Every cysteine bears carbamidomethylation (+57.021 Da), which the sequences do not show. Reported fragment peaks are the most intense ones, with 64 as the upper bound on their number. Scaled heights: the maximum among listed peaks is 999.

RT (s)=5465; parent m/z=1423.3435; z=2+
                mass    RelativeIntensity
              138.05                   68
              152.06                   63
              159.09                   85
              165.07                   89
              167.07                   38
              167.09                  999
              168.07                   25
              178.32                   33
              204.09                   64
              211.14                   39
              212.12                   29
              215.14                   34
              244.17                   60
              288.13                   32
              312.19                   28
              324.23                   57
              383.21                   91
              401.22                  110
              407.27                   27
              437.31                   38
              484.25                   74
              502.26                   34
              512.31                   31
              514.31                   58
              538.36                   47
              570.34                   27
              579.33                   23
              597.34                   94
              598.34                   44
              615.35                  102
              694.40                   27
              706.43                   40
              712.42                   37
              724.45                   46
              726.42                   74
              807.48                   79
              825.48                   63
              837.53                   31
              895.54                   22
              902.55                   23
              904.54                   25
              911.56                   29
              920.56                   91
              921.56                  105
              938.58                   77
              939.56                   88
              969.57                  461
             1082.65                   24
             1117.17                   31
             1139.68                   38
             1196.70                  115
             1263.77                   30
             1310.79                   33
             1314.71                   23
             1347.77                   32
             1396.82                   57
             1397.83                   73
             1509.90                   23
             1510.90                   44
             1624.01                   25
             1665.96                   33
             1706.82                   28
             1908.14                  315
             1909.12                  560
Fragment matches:
- 244.17: y(2) +PK
- 969.57: y(9)
- 1082.65: y(10) +L
- 1139.68: y(11) +G
- 1196.70: y(12) +G
- 1396.82: y(14) +SL
- 1509.90: y(15) +L
- 1908.14: y(19)
- 215.14: b(2) +LT
- 401.22: b(3) +W
- 514.31: b(4) +L
- 615.35: b(5) +T
- 825.48: b(7) +PL
- 938.58: b(8) +I
- 383.21: b(3)-H2O
- 597.34: b(5)-H2O
- 694.40: b(6)-H2O
- 807.48: b(7)-H2O
- 920.56: b(8)-H2O
- 312.19: int(LTP)
- 324.23: int(PLI)
- 502.26: int(TWLT)
- 512.31: int(PSTLL)
- 159.09: immonium W
- 1397.83: y(14) isotope
Assignment: LTWLTPLIPSTLLSLGGLPPLTGFLPK
Match probability: 0.99
Modifications: none
Monoisotopic mass: 2844.6769 Da
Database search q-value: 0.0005
Source protein: NADH-ubiquinone oxidoreductase chain 2 (MT-ND2, P03891)
Residues: 237-263
Organism: Homo sapiens
Measured neutral mass: 2844.672 Da
Order not fixed by the main ion series: L1-T2, P6-L7, P9-L12, S14-L15, P19-L25, P26-K27

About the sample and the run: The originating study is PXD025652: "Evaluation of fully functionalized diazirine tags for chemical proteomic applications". Sample source (organism): Homo sapiens. Photo-affinity labeling with fully functionalized diazirine tags was used to compare the proteins captured by different tags and probes in human cells. Labeled proteins were enriched on streptavidin and quantified by TMT 10-plex proteomics. Protease used: trypsin. The mass spectrometer used was Orbitrap Fusion Lumos, with HCD as the fragmentation method.